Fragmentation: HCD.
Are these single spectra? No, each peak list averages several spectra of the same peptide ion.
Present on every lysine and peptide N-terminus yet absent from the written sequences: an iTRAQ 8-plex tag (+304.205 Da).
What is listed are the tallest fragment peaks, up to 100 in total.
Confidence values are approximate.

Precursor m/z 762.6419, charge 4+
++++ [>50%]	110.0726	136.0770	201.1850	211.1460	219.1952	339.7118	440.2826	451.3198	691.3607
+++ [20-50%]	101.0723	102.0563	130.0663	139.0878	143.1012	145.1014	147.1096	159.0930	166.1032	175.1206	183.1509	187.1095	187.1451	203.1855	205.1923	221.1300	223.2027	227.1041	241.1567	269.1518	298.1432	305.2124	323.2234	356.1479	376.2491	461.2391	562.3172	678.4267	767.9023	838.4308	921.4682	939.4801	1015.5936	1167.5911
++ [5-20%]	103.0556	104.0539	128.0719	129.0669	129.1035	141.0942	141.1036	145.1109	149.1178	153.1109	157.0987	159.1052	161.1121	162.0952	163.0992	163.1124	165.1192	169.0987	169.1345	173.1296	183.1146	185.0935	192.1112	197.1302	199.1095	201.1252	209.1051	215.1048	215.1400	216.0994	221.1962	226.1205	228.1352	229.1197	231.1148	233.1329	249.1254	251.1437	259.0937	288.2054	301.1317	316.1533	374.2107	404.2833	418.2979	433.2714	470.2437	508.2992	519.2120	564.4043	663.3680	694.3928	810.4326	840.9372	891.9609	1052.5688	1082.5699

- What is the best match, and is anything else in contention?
  1. AGEEFTIDVTFPEEYHAENLK [high]

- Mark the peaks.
  y1 +K 451.3198, y2 +L 564.4043, y6 1015.5936, y6(2+) 508.2992, y11(2+) 840.9372, b1 +A 376.2491, b2 +G 433.2714, b3 +E 562.3172, b4 +E 691.3607, b5 +F 838.4308, b6 +T 939.4801, b7 +I 1052.5688, b8 +D 1167.5911, b6-18 921.4682, a4 663.3680, a5 810.4326, DVT-18 internal 298.1432, DVT internal 316.1533, PEE internal 356.1479, PEEY internal 519.2120, immonium E 102.0563, immonium H 110.0726, immonium Y 136.0770, cleaved tag 305.2124

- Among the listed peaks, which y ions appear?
  y1, y2, y6 and y11.

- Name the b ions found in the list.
  b1, b2, b3, b4, b5, b6, b7 and b8.

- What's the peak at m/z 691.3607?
  The signal at m/z 691.3607 is annotated b4: the first 4 residues (AGEE), charge 1+.

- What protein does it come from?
  Trigger factor (tig, P0A850), residues 207 to 227.